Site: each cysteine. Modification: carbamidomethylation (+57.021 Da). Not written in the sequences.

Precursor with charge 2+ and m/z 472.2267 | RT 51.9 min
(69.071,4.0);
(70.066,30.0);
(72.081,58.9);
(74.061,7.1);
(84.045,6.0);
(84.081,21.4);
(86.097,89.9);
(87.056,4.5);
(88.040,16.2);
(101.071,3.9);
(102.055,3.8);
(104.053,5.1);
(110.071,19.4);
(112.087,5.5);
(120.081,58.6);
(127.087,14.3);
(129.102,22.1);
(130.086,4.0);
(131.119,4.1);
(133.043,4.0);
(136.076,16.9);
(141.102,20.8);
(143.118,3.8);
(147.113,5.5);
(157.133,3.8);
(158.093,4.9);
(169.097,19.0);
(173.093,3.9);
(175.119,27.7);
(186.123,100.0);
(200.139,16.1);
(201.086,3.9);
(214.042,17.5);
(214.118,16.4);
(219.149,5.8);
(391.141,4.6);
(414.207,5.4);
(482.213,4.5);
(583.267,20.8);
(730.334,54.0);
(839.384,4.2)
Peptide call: NVFTCFR
Certainty: good, 90%
Modified residues: only the fixed ones; Calculated monoisotopic mass: 942.4382 Da; Error: +0.7 ppm; Share of listed intensity explained: 49%; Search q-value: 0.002; From protein: Ras GTPase-activating protein nGAP (DPMN_151703, A0A9D4FFV1); Residues: 413-419; Organism: Dreissena polymorpha; Neutral mass: 942.439 Da; Order taken from the database: N1-V2, C5-F6
Fragment ions:
m/z 72.081: V immonium
m/z 74.061: T immonium
m/z 87.056: a1
m/z 112.087: R-NH3 immonium
m/z 120.081: F immonium
m/z 133.043: C(cam) immonium
m/z 158.093: y1-NH3
m/z 175.119: y1
m/z 186.123: a2
m/z 214.118: b2
m/z 482.213: y3
m/z 583.267: y4
m/z 730.334: y5

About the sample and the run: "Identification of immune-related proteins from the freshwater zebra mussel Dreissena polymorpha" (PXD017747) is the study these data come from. Species sampled: Dreissena polymorpha. The peptides come from proteins digested with trypsin. Spectra from Q Exactive HF.